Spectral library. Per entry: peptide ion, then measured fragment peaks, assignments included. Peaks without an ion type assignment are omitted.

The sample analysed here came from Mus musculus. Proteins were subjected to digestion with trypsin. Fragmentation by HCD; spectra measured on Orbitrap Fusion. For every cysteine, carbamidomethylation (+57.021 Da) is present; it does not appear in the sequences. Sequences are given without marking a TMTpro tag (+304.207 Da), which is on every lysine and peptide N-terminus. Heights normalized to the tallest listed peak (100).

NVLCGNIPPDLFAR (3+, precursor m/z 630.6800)
120.0811;100 [immonium F]
175.1193;25 [y1]
305.2155;19 [intact tag]
419.2588;26 [b1]
506.3105;21 [y4]
518.3289;49 [b2]
718.3900;21 [y6]
815.4421;48 [y7]
962.5069;20 [b6]
How sure: secure

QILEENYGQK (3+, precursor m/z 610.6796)
102.0552;24 [immonium E]
136.0760;77 [immonium Y]
243.1348;11 [LE internal]
259.0927;10 [EE internal]
305.2154;23 [intact tag]
433.2747;72 [b1]
451.3217;88 [y1]
518.3630;12 [a2]
546.3596;100 [b2]
579.3815;23 [y2]
636.4019;87 [y3]
659.4433;68 [b3]
788.4866;46 [b4]
917.5287;30 [b5]
1031.5747;30 [b6]
How sure: secure

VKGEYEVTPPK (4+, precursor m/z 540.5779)
102.0552;4 [immonium E]
136.0760;12 [immonium Y]
274.6908;45 [y2^2]
305.2151;9 [intact tag]
323.2175;63 [y3^2]
404.2846;7 [b1]
418.7976;8 [b2^2]
447.3077;4 [b3^2]
451.3216;39 [y1]
511.8299;41 [b4^2]
548.3747;75 [y2]
593.3616;34 [b5^2]
645.4277;29 [y3]
657.8835;100 [b6^2]
707.4175;24 [b7^2]
748.9352;7 [b8-H2O^2]
757.9413;6 [b8^2]
How sure: secure